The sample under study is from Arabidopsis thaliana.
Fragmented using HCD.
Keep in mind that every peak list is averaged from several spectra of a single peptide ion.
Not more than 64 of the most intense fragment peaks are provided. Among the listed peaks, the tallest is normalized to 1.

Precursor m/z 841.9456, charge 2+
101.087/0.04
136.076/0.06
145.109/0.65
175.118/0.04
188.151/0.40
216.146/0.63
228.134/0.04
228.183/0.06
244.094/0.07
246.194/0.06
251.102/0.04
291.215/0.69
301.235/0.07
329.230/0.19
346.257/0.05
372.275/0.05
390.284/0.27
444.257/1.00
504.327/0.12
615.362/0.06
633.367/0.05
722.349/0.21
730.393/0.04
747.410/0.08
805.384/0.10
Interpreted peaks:
* 291.215 = y1 +K(+144.10)
* 390.284 = y2 +V
* 504.327 = y3 +N
* 633.367 = y4 +E
* 747.410 = y5 +N
* 216.146 = b1 +(+144.10)-A
* 329.230 = b2 +L
* 444.257 = b3 +D
* 722.349 = b5 +YD
* 372.275 = y2-H2O
* 615.362 = y4-H2O
* 805.384 = b6-H2O
* 188.151 = a1
* 301.235 = a2
* 228.134 = LN internal
* 244.094 = NE internal
* 136.076 = immonium Y
* 145.109 = tag ion
Best match: (+144.10)-ALDYDTLNENVK(+144.10)
Conf.: 98%
Close rivals: nothing close
Share of listed intensity explained: 94% | Bond coverage: 9 of 11 | Residues the ladder does not order: Y4-D5, T6-L7